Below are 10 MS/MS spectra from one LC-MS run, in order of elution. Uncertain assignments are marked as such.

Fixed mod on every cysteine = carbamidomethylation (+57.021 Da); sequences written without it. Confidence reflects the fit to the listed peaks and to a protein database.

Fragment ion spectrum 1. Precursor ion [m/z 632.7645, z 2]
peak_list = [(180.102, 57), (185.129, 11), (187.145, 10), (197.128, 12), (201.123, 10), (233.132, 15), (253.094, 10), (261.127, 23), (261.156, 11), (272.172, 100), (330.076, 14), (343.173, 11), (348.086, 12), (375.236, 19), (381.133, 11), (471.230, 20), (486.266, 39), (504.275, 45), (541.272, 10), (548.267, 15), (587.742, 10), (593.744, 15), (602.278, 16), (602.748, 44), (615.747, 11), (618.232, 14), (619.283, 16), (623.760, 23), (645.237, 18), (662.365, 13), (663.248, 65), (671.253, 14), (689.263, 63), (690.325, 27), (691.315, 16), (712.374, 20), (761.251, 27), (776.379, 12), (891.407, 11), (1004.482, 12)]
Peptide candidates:
1. ALMEYDESLR, carrying a calcium ion in place of two protons (+37.947 Da) at an undetermined site (prob. 35%)
Interpreted peaks:
y3: 375.24
y4: 504.28
b2: 185.13
b6: 761.25
y4-H2O: 486.27
y5-NH3: 602.28
precursor-H2O++: 623.76

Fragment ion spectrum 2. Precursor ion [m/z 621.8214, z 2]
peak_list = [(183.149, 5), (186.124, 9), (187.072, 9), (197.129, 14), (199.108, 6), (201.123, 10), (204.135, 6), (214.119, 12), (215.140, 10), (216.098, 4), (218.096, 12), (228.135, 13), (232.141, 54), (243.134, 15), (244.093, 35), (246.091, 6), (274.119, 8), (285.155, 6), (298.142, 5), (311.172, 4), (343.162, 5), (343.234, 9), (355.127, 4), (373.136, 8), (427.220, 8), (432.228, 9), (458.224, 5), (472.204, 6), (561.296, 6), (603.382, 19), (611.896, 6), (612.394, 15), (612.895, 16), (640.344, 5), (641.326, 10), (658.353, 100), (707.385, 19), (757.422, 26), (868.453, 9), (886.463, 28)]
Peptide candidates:
1. GGEIEVPTLDGR (prob. 99%)
Modifications: none | Formula: C52H87N15O20 | Mass error: +2.5 ppm | Backbone bonds with an ion: 6 of 11
Interpreted peaks:
y2: 232.14
y5: 561.30
y6: 658.35
y7: 757.42
y8: 886.46
b3: 244.09
y6-H2O: 640.34
y6-NH3: 641.33
y8-H2O: 868.45
a3: 216.10
GE internal: 187.07
VP internal: 197.13
PT internal: 199.11
TL internal: 215.14
EI internal: 243.13
EVPT internal: 427.22

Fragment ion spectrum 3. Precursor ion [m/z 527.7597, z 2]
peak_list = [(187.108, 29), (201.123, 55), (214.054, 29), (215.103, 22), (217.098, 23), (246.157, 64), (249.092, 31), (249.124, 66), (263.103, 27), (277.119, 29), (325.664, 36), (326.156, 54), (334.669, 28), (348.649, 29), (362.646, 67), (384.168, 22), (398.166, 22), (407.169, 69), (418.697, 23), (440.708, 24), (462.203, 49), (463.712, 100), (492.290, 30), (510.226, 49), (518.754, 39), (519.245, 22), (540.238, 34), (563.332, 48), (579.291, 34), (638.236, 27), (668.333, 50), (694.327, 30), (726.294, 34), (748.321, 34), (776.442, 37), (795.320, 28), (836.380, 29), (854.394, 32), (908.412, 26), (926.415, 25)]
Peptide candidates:
1. SLADIGEALK with a calcium ion in place of two protons (+37.947 Da) (unlocalised) (prob. 35%)
Interpreted peaks:
y6: 668.33
y6++: 334.67
y8: 854.39
b2: 201.12
b8: 795.32
b9: 908.41
y6-H2O++: 325.66
y6-NH3++: 326.16
y8-H2O: 836.38
y8-H2O++: 418.70
precursor-H2O++: 518.75
precursor-NH3++: 519.25

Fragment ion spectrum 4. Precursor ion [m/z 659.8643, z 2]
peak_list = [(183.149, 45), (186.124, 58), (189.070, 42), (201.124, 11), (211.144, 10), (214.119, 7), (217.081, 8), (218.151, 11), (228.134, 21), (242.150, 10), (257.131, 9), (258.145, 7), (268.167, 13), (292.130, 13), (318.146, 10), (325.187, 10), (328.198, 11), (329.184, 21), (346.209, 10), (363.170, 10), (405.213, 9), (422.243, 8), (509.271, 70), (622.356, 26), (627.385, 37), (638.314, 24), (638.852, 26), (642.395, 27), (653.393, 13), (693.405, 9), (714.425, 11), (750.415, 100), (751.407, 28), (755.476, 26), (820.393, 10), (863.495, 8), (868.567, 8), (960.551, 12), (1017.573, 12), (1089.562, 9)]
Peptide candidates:
1. MGLGPIGAIYQAK (prob. 99%)
Modifications: none | Formula: C60H99N15O16S | Mass error: +1.9 ppm | Backbone bonds with an ion: 9 of 12
Interpreted peaks:
y2: 218.15
y3: 346.21
y4: 509.27
y5: 622.36
y7: 750.42
y8: 863.50
y9: 960.55
y10: 1017.57
b2: 189.07
y2-NH3: 201.12
y3-H2O: 328.20
y3-NH3: 329.18
PI-CO internal: 183.15
PI internal: 211.14
GLG internal: 228.13
IGA internal: 242.15
LGP internal: 268.17
YQ internal: 292.13
GLGP internal: 325.19
IYQ internal: 405.21

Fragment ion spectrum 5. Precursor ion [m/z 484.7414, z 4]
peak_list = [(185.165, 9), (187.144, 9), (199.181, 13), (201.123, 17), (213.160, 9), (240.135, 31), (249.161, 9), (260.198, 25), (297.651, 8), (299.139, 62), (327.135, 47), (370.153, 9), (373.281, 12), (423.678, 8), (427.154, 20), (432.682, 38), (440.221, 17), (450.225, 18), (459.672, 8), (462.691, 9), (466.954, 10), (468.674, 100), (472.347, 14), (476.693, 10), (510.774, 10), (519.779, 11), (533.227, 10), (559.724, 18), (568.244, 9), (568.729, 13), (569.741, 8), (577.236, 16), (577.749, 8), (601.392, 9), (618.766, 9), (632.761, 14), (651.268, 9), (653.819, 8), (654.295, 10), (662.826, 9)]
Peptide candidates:
1. YYLATGGGDISQAEVLLK and a calcium ion in place of two protons (+37.947 Da), position not fixed by the fragments (prob. 40%)
Interpreted peaks:
y2: 260.20
y3: 373.28
y3++: 187.14
y4: 472.35
y5: 601.39
y13++: 662.83
b2: 327.14
b3: 440.22
y13-H2O++: 653.82
a2: 299.14

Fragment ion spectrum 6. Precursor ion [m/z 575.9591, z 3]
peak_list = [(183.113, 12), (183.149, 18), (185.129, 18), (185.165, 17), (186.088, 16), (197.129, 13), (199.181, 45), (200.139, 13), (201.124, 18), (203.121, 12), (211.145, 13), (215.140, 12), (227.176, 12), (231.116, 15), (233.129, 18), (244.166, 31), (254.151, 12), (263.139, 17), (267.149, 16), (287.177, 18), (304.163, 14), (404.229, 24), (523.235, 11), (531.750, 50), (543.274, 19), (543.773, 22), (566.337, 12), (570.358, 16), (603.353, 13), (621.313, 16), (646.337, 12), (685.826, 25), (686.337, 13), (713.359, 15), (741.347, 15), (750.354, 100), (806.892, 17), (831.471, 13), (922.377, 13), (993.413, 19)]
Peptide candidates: unidentified

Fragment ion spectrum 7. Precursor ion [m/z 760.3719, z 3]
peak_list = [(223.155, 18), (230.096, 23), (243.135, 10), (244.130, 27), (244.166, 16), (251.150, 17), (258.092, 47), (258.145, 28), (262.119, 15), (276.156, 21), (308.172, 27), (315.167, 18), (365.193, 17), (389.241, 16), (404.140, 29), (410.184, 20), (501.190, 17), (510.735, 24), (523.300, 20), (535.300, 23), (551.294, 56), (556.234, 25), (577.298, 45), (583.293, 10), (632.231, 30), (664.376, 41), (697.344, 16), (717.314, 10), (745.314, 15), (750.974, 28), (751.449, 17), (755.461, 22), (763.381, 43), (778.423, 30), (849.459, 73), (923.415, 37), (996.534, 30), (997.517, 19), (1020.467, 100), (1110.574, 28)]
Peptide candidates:
1. SGVAVHINAFNFPCWGMLEK isolated at M+2 (prob. 99%)
Modifications: only the fixed ones | Formula: C104H153N27O27S2 | Backbone bonds with an ion: 14 of 19
Interpreted peaks:
y2: 276.16
y3: 389.24
y5: 577.30
y6: 763.38
y7: 923.42
y8: 1020.47
y8++: 510.74
b3: 244.13
b4: 315.17
b6: 551.29
b7: 664.38
b8: 778.42
b9: 849.46
b10: 996.53
b11: 1110.57
y2-H2O: 258.15
a6: 523.30
HI-CO internal: 223.16
PC-CO internal: 230.10
LE internal: 243.14
HI internal: 251.15
PC internal: 258.09
FN internal: 262.12
AVH internal: 308.17
HIN internal: 365.19
CWG internal: 404.14
PCWG internal: 501.19
PCWGM internal: 632.23
PCWGML internal: 745.31

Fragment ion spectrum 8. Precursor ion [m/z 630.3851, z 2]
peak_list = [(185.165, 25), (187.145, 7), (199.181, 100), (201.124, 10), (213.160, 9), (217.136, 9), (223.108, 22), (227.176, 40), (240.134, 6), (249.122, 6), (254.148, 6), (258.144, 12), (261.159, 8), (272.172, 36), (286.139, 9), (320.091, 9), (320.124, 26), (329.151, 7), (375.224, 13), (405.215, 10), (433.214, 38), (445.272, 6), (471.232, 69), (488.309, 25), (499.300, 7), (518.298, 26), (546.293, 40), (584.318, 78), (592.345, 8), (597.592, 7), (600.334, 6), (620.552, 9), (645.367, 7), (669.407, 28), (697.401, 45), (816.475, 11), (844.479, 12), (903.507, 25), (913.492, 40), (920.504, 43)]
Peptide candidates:
1. LLIGDFILVEK (prob. 80%)
Interpreted peaks:
y3: 375.22
y4: 488.31
y8: 920.50
b2: 227.18
y2-H2O: 258.14
a2: 199.18
IGD internal: 286.14
GDF internal: 320.12

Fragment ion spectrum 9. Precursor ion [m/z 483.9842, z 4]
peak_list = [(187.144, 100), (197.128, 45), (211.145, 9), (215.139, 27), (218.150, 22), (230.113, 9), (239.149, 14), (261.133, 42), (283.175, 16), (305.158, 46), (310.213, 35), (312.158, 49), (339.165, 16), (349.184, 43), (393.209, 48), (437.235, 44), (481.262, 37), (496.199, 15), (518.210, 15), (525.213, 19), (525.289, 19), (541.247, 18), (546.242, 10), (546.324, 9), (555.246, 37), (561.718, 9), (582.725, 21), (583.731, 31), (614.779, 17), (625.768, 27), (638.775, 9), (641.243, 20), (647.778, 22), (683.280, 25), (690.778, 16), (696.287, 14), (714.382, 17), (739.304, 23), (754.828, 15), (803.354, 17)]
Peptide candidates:
1. LTIPVDMATEFMTQVAK plus a calcium ion in place of two protons (+37.947 Da), site not determined (prob. 40%)
Interpreted peaks:
y2: 218.15
y5: 546.32
y11++: 647.78
y13++: 754.83
y14++: 803.35
b2: 215.14
y11-H2O++: 638.78
y12-H2O++: 696.29
b2-H2O: 197.13
b3-H2O: 310.21
a2: 187.14
PVD internal: 312.16

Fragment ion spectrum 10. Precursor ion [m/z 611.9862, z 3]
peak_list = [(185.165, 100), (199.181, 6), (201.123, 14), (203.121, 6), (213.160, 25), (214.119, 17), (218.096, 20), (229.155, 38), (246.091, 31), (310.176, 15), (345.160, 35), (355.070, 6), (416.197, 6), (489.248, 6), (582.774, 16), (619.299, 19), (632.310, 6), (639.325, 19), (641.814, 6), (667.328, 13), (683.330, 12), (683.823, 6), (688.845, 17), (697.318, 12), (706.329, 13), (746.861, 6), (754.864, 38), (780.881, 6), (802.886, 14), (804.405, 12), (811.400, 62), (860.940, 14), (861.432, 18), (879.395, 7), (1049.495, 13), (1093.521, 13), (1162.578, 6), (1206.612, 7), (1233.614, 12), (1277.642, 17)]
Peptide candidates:
1. IVNMVALAVVEAQTQPL and a calcium ion in place of two protons (+37.947 Da), position not fixed by the fragments (prob. 40%)
Interpreted peaks:
y2: 229.16
y10: 1093.52
y11: 1206.61
y12: 1277.64
b2: 213.16
b3-NH3: 310.18
a2: 185.17
VNM internal: 345.16
NMVA internal: 416.20

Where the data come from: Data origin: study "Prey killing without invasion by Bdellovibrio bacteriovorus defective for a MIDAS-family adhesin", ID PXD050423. Sample conditions: organism: Escherichia coli prey with Bdellovibrio bacteriovorus predator; strain: B. bacteriovorus HD100 Δbd0875 on E. coli S17-1; material: empty bdelloplasts enriched by Percoll gradient; genotype: predator deletion of bd0875 (MIDAS adhesin). Enzyme used for proteolysis: trypsin. Measured on Q Exactive (HCD).